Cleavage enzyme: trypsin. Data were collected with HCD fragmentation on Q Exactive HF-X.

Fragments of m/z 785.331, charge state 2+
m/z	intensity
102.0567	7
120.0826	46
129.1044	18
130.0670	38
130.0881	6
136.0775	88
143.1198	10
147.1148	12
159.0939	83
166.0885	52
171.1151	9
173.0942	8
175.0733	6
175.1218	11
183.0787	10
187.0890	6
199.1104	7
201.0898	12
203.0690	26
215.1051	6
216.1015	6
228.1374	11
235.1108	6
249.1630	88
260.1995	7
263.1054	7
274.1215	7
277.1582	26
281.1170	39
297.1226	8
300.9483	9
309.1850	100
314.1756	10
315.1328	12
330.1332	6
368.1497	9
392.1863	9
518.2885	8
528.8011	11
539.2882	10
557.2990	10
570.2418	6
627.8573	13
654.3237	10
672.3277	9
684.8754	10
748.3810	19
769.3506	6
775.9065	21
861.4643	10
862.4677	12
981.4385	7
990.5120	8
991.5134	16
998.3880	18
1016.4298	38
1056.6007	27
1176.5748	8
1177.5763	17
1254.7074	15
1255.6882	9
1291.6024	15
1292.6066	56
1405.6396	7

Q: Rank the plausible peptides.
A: EAEKVDDNDWSDF (prob. 99%)

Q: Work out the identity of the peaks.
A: 102.0567 a1 | 120.0826 F immonium | 159.0939 W immonium | 166.0885 y1 | 173.0942 a2 | 183.0787 b2-H2O | 201.0898 b2 | 263.1054 y2-H2O | 281.1170 y2 | 330.1332 b3 | 368.1497 y3 | 539.2882 b5-H2O | 557.2990 b5 | 654.3237 b6-H2O | 672.3277 b6 | 769.3506 b7-H2O | 1016.4298 b9
Likely also present: YLDGEEITEEELK (2+), giving 147.1148 y1 | 260.1995 y2 | 277.1582 b2 | 392.1863 b3 | 518.2885 y4 | 748.3810 y6 | 861.4643 y7 | 990.5120 y8 | 1176.5748 y10 | 1291.6024 y11